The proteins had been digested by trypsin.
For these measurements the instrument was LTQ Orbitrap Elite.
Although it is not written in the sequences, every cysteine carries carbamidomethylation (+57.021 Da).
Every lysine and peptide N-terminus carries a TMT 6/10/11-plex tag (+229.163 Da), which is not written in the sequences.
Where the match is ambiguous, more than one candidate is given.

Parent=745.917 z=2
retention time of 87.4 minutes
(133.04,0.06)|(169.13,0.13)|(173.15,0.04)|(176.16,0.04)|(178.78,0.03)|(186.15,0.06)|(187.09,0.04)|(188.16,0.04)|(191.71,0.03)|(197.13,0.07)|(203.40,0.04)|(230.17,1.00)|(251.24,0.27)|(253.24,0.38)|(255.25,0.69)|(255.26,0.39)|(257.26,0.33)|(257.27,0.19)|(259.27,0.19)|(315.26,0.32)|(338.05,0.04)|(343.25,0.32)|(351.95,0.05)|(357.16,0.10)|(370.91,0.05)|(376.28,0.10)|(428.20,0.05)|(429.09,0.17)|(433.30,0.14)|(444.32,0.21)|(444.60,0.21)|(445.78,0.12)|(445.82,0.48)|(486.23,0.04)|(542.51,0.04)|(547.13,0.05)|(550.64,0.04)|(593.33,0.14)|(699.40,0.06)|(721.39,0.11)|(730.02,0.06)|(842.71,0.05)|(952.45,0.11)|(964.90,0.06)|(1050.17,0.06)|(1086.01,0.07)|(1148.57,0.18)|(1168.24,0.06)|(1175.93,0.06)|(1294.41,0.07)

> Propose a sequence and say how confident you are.
1. LPVCAQCGK 99%

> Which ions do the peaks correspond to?
133.04	Imm-C(cam)
230.17	cleaved tag
315.26	a1
343.25	b1
376.28	y1
433.30	y2
593.33	y3
699.40	b4
721.39	y4
952.45	y6
1148.57	y8